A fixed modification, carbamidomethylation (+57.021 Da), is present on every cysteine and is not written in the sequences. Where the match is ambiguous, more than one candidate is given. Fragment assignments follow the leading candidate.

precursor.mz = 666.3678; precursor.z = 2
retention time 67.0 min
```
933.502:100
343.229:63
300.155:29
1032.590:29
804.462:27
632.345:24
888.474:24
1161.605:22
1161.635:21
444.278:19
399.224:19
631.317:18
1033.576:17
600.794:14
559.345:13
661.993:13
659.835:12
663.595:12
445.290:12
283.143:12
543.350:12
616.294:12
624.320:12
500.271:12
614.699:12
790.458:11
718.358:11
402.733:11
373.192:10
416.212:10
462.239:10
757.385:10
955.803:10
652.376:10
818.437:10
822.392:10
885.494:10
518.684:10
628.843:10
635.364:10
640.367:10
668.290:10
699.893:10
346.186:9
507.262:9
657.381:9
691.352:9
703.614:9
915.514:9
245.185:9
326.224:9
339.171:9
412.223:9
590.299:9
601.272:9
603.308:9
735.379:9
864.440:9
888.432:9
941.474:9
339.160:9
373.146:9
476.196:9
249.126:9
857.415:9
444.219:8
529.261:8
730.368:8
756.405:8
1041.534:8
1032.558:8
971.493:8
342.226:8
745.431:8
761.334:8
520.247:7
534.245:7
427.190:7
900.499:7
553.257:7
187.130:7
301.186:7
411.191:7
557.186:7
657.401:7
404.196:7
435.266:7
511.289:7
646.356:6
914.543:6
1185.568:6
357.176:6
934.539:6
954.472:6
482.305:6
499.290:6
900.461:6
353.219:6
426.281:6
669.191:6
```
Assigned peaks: 343.229: y3 | 444.278: y4 | 543.350: y5 | 657.401: y6 | 804.462: y7 | 402.733: y7^2 | 933.502: y8 | 1032.558: y9 | 1161.605: y10 | 300.155: b3 | 399.224: b4 | 888.432: b8 | 640.367: y6-17 | 628.843: y11-18^2 | 971.493: b9-18
Interpretation: GIEVQ(+0.98)FNVTPVK
Estimated confidence: very strong, 99%
Other candidates: none found
PTMs: deamidation on Q5; Precursor error: +5.8 ppm; Intensity explained: 30%; Bond coverage: 8 of 11; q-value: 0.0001; From protein: SusC-like TonB-dependent receptor (Fjoh_0403, A5FMY7); Protein positions: 798-809; Protein's organism: Flavobacterium johnsoniae; Neutral mass: 1330.721 Da

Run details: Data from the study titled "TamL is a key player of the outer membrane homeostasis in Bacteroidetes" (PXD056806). Source organism: Flavobacterium johnsoniae. The sample: medium: CYE medium. Protein digestion was performed with trypsin. Instrument for these spectra: timsTOF Pro.